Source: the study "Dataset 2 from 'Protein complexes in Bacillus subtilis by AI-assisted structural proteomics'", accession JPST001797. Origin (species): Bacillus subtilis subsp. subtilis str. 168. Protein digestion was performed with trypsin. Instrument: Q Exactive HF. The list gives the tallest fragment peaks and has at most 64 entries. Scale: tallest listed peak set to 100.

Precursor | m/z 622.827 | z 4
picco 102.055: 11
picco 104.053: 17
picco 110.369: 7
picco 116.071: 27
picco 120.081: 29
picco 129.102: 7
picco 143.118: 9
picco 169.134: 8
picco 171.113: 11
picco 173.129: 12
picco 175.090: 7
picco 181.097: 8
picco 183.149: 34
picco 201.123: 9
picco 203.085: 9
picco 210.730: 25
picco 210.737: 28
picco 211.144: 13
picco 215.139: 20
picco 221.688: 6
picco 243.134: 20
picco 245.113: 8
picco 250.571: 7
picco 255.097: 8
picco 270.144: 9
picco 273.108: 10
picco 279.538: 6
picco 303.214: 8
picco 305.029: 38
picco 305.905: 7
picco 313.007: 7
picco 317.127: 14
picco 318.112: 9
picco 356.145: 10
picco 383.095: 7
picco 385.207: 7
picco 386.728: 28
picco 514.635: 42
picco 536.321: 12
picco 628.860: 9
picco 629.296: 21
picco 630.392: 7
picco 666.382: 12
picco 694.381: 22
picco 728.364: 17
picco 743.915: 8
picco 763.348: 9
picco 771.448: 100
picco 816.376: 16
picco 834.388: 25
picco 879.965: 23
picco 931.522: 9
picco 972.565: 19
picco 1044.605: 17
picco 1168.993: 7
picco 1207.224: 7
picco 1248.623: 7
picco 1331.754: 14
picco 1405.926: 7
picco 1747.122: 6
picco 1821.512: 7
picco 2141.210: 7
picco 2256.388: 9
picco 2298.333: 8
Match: MADPTIVEEVM[Oxidation]NAVSIPVMAKAR (highly likely, 90%)
PTMs: oxidation on M11
Cleavages seen: 8 of 22
Protein match: Pyridoxal 5'-phosphate synthase subunit PdxS (pdxS, P37527)
Species: Bacillus subtilis
Precursor neutral mass: 2487.279 Da
Assignments:
picco 102.055: 11 <E immonium>
picco 104.053: 17 <M immonium>
picco 110.369: 7 <n/a>
picco 116.071: 27 <n/a>
picco 120.081: 29 <n/a>
picco 129.102: 7 <n/a>
picco 143.118: 9 <n/a>
picco 169.134: 8 <n/a>
picco 171.113: 11 <n/a>
picco 173.129: 12 <n/a>
picco 175.090: 7 <a2>
picco 181.097: 8 <n/a>
picco 183.149: 34 <n/a>
picco 201.123: 9 <n/a>
picco 203.085: 9 <b2>
picco 210.730: 25 <n/a>
picco 210.737: 28 <n/a>
picco 211.144: 13 <n/a>
picco 215.139: 20 <n/a>
picco 221.688: 6 <n/a>
picco 243.134: 20 <n/a>
picco 245.113: 8 <n/a>
picco 250.571: 7 <n/a>
picco 255.097: 8 <n/a>
picco 270.144: 9 <n/a>
picco 273.108: 10 <n/a>
picco 279.538: 6 <n/a>
picco 303.214: 8 <n/a>
picco 305.029: 38 <n/a>
picco 305.905: 7 <n/a>
picco 313.007: 7 <n/a>
picco 317.127: 14 <n/a>
picco 318.112: 9 <b3>
picco 356.145: 10 <n/a>
picco 383.095: 7 <n/a>
picco 385.207: 7 <n/a>
picco 386.728: 28 <y7^2>
picco 514.635: 42 <n/a>
picco 536.321: 12 <y10^2>
picco 628.860: 9 <y12^2>
picco 629.296: 21 <b6>
picco 630.392: 7 <n/a>
picco 666.382: 12 <n/a>
picco 694.381: 22 <n/a>
picco 728.364: 17 <b7>
picco 743.915: 8 <n/a>
picco 763.348: 9 <n/a>
picco 771.448: 100 <n/a>
picco 816.376: 16 <n/a>
picco 834.388: 25 <n/a>
picco 879.965: 23 <n/a>
picco 931.522: 9 <n/a>
picco 972.565: 19 <y9>
picco 1044.605: 17 <n/a>
picco 1168.993: 7 <n/a>
picco 1207.224: 7 <n/a>
picco 1248.623: 7 <n/a>
picco 1331.754: 14 <n/a>
picco 1405.926: 7 <n/a>
picco 1747.122: 6 <n/a>
picco 1821.512: 7 <n/a>
picco 2141.210: 7 <n/a>
picco 2256.388: 9 <n/a>
picco 2298.333: 8 <n/a>